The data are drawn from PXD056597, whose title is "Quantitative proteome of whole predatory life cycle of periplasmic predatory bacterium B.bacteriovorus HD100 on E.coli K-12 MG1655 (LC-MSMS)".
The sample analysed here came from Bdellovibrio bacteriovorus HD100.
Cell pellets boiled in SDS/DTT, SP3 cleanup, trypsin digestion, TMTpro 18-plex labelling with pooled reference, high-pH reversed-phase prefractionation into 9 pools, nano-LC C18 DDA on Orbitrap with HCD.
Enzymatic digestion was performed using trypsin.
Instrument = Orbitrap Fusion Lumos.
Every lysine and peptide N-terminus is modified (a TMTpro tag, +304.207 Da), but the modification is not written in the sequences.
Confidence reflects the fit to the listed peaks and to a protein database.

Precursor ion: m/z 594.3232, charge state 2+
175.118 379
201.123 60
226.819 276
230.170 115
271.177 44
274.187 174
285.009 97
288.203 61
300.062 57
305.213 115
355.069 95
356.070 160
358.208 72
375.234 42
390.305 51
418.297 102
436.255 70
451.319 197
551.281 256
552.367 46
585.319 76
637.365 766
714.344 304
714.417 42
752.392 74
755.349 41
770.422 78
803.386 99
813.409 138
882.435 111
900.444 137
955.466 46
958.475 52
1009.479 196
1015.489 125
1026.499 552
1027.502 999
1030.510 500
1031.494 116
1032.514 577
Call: MDYVSIR
Estimated probability: 99%
Modifications: only the fixed ones
Molecular formula: C46[13C]7H87N11[15N]2O15S
Calculated monoisotopic mass: 1186.6341 Da
Precursor mass error: -1.9 ppm
Share of listed intensity explained: 35%
Bond coverage: 6 of 6
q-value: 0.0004
Protein match: HD-GYP domain-containing protein (Bd1817, Q6MM30)
Location: 1-7
Taxon: Bdellovibrio bacteriovorus
Fragment assignments:
mz,ion
175.118,y1
288.203,y2
375.234,y3
637.365,y5
752.392,y6
436.255,b1
551.281,b2
714.344,b3
813.409,b4
900.444,b5
271.177,y2-NH3
358.208,y3-NH3
882.435,b5-H2O
585.319,precursor-H2O(2+)
305.213,whole tag